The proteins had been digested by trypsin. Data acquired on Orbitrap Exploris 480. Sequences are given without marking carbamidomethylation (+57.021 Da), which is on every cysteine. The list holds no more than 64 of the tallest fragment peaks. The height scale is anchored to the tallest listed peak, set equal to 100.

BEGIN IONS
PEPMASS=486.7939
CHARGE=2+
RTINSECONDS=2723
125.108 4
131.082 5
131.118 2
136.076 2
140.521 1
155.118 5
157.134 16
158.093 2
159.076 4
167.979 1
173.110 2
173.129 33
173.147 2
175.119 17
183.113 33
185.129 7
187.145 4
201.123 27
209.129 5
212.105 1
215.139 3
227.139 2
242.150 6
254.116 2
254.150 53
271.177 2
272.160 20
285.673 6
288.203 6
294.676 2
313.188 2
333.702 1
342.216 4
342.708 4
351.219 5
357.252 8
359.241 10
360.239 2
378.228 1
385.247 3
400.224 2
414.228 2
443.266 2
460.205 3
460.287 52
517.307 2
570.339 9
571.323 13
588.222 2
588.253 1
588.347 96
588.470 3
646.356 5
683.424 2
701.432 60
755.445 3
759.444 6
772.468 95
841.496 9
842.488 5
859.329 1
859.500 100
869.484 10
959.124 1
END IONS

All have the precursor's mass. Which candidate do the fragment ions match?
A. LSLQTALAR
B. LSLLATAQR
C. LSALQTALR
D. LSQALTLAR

C

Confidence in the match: 0.99
Ion assignments: [(131.082, "int SA-CO"), (157.134, "int AL-CO"), (158.093, "y1-NH3"), (159.076, "int SA"), (173.129, "a2"), (175.119, "y1"), (183.113, "b2-H2O"), (185.129, "int AL"), (201.123, "b2"), (242.150, "int LQ"), (254.150, "b3-H2O"), (271.177, "y2-NH3"), (272.160, "b3"), (285.673, "y5-H2O²⁺"), (288.203, "y2"), (294.676, "y5²⁺"), (313.188, "int ALQ"), (342.216, "y3-NH3"), (342.708, "y6-NH3²⁺"), (351.219, "y6²⁺"), (357.252, "a4"), (359.241, "y3"), (378.228, "y7-NH3²⁺"), (385.247, "b4"), (443.266, "y4-NH3"), (460.287, "y4"), (570.339, "y5-H2O"), (571.323, "y5-NH3"), (588.347, "y5"), (683.424, "y6-H2O"), (701.432, "y6"), (755.445, "y7-NH3"), (772.468, "y7"), (841.496, "y8-H2O"), (859.500, "y8")]